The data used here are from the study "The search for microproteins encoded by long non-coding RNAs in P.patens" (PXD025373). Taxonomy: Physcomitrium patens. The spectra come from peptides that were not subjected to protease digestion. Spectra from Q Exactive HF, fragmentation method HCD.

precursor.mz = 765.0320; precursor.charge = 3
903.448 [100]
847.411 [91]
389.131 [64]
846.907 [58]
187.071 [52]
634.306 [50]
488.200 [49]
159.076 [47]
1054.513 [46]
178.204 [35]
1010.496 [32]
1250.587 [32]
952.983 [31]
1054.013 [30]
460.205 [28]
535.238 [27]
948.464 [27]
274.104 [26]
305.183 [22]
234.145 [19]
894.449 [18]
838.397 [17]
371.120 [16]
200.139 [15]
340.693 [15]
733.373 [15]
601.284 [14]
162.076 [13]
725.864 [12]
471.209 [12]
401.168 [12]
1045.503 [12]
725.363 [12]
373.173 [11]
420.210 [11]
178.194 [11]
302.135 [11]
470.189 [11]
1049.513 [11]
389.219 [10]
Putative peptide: DASDVINEAKSNTTNVVDDAKS (confidence 99%)
Mods: none; Theoretical neutral mass: 2292.0717 Da; Precursor mass error: +1.1 ppm; Intensity explained: 91%; Protein match: Uncharacterized protein (LOC112272658, A0A2K1IX92); Protein positions: 201-222; Species: Physcomitrium patens; Stretches of unproven order: D1-A2, N7-E8, A9-K10, S11-N12, K21-S22
Ions assigned: 159.08 is a2 | 187.07 is b2 | 200.14 is internal-AK | 234.15 is y2 | 274.10 is b3 | 302.14 is internal-SDV | 305.18 is y3 | 371.12 is b4-H2O | 373.17 is internal-ASDV | 389.13 is b4 | 401.17 is internal-VDDA | 420.21 is y4 | 460.21 is a5 | 470.19 is b5-H2O | 488.20 is b5 | 535.24 is y5 | 601.28 is b6 | 634.31 is y6 | 725.36 is y14²⁺ | 725.86 is y14²⁺+i | 733.37 is y7 | 838.40 is y16-NH3²⁺ | 846.91 is y16²⁺ | 847.41 is y8 | 894.45 is y17-H2O²⁺ | 903.45 is y17²⁺ | 948.46 is y9 | 952.98 is y18²⁺ | 1010.50 is y19²⁺ | 1045.50 is y20-NH3²⁺ | 1049.51 is y10 | 1054.01 is y20²⁺ | 1054.51 is y20²⁺+i | 1250.59 is y12